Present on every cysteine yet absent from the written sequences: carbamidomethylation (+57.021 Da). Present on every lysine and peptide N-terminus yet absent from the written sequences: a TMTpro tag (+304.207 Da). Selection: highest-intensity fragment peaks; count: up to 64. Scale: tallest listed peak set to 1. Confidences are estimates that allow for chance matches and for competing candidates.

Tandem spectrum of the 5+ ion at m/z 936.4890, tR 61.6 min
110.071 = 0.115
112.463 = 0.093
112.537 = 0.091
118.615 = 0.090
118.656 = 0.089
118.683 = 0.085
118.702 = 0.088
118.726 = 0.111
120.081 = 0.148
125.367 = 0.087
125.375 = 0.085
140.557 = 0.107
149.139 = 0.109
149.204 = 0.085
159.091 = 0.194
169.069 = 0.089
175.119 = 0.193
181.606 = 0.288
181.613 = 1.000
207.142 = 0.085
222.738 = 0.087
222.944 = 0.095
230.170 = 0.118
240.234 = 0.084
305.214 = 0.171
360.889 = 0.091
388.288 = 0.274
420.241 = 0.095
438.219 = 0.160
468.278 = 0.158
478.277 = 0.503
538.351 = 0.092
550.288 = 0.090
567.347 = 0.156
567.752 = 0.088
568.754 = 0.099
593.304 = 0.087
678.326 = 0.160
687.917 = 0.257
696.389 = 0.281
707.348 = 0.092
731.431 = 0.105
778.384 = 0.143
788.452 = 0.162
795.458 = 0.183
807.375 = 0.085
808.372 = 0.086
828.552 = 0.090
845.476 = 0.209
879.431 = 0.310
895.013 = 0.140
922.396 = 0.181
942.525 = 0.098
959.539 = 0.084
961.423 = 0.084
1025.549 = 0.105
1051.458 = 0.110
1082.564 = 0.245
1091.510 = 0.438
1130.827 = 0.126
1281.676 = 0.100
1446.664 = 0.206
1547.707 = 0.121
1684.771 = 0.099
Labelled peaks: 175.119 = y1, 478.277 = y4, 593.304 = y5, 707.348 = y6, 778.384 = y7, 879.431 = y8, 1091.510 = y10, 1446.664 = y14, 1547.707 = y15, 1684.771 = y16, 468.278 = b1, 567.347 = b2, 696.389 = b3, 795.458 = b4, 942.525 = b5, 687.917 = b6++, 731.431 = b7++, 788.452 = b8++, 845.476 = b9++, 895.013 = b10++, 959.539 = b11++, 1082.564 = b13++, 1281.676 = b16++, 110.071 = imm. H, 120.081 = imm. F, 159.091 = imm. W, 305.214 = intact tag
Potential peptides:
  YVEVFKSNNVEMDWVLKHTGPNSPDTANDGFVR, probability 99%
Elemental formula: C191[13C]21H324N48[15N]6O62S
Error: -0.5 ppm
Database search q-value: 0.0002
Measured neutral mass: 4677.409 Da
Residues the ladder does not order: M12-D13, W14-L16, G20-S23, P24-D25, G30-V32

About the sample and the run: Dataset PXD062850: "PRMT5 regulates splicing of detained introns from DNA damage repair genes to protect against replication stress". In terms of species, the sample is from Homo sapiens. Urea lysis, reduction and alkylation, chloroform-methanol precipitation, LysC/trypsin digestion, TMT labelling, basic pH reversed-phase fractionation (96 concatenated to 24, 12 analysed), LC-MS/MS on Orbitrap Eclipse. Sample details: material: Merkel cell carcinoma cells. Proteins were subjected to digestion with trypsin. Instrument: Orbitrap Eclipse (fragmentation by HCD).